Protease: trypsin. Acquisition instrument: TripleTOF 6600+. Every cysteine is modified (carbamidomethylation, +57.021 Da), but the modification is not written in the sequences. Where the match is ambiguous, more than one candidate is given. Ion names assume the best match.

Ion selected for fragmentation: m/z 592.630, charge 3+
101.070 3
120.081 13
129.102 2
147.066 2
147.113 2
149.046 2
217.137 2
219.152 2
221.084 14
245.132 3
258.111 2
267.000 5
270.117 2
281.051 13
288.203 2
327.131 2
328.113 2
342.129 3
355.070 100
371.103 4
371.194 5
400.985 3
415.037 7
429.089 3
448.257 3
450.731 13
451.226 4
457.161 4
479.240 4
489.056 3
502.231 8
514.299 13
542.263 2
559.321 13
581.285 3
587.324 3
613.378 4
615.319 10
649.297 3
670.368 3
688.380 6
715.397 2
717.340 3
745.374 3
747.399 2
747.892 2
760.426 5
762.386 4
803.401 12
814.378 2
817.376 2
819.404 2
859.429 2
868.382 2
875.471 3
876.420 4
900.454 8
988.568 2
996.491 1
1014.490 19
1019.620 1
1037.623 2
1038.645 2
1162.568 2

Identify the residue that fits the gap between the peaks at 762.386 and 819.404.
gap=57.018; residue=glycine (G); residue mass=57.021

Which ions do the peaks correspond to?
y1 = 147.113, y5 = 559.321, y6 = 688.380, y7 = 803.401, y8 = 900.454, y8++ = 450.731, y9++ = 479.240, y10 = 1014.490, y11++ = 581.285, b2 = 245.132, b4 = 502.231, b5 = 615.319, b6 = 762.386, b7 = 819.404, b8 = 876.420, y1-H2O = 129.102, y6-H2O = 670.368, y10-H2O = 996.491, b6-NH3 = 745.374, a2 = 217.137, a5 = 587.324, int GGPD = 327.131, int PDE = 342.129, int LEQ = 371.194, imm Q = 101.070, imm F = 120.081

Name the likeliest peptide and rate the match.
1) MLEQLFGGPDEPALMK (prob. 99%)

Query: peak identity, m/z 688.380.
The ion observed at m/z 688.380 is y6. It represents the last 6 residues (EPALMK), charge 1+.

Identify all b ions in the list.
b2, b4, b5, b6, b7 and b8.